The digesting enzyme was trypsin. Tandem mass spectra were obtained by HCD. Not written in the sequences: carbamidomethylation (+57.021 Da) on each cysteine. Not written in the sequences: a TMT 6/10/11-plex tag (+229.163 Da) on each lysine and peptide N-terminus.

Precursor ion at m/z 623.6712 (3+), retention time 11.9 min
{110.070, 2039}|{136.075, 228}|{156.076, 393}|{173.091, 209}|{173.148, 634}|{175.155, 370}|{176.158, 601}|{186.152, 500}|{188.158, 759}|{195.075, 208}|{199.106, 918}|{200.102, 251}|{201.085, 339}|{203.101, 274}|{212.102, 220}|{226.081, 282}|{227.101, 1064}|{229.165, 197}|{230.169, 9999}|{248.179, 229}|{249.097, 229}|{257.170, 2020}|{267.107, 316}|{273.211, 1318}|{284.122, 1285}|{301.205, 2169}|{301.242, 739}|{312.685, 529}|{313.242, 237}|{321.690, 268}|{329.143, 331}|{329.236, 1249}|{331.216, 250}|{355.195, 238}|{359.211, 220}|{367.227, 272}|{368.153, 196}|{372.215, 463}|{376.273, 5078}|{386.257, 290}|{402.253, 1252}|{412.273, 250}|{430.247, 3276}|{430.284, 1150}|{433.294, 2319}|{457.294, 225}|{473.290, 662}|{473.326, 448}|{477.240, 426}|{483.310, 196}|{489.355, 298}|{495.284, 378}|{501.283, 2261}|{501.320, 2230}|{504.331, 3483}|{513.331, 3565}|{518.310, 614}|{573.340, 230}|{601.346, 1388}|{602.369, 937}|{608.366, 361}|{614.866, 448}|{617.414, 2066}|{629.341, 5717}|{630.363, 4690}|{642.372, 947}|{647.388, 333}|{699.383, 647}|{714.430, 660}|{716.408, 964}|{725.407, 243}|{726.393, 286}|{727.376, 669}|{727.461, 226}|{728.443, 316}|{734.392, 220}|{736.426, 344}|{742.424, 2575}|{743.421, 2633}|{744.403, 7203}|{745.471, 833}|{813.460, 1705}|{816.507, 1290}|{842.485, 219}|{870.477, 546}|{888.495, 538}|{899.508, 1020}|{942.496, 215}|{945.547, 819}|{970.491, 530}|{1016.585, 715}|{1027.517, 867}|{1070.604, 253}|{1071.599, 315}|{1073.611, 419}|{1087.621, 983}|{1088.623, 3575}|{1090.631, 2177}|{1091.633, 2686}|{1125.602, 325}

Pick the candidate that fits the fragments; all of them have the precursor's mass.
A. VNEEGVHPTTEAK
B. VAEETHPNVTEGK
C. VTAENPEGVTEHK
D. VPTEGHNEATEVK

VTAENPEGVTEHK, candidate C. Matched b and y ions per candidate: 2 for A, 3 for B, 17 for C and 2 for D.

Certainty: near certain, 99%
Labelled peaks:
110.070: Imm-H
230.169: cleaved tag
257.170: y2 2+
284.122: int(PEG)
301.242: a1
312.685: y3-H2O 2+
321.690: y3 2+
329.236: b1
368.153: int(TEH)
372.215: y4 2+
376.273: y1
412.273: b2-H2O
430.284: b2
473.326: a3
483.310: b3-H2O
501.320: b3
513.331: y2
602.369: a4
630.363: b4
642.372: y3
716.408: a5
725.407: y4-H2O
726.393: b5-H2O
727.376: b5-NH3
743.421: y4
744.403: b5
842.485: y5
899.508: y6
942.496: a7
970.491: b7
1027.517: b8
1125.602: y8
Looks chimeric with: AEAQIAGK [z=2] - b2 430.247, y2 433.294, b3 501.283, y3 504.331, y4 617.414, b4 629.341, b5 742.424, y5 745.471, b6 813.460, y6 816.507, b7 870.477, y7 945.547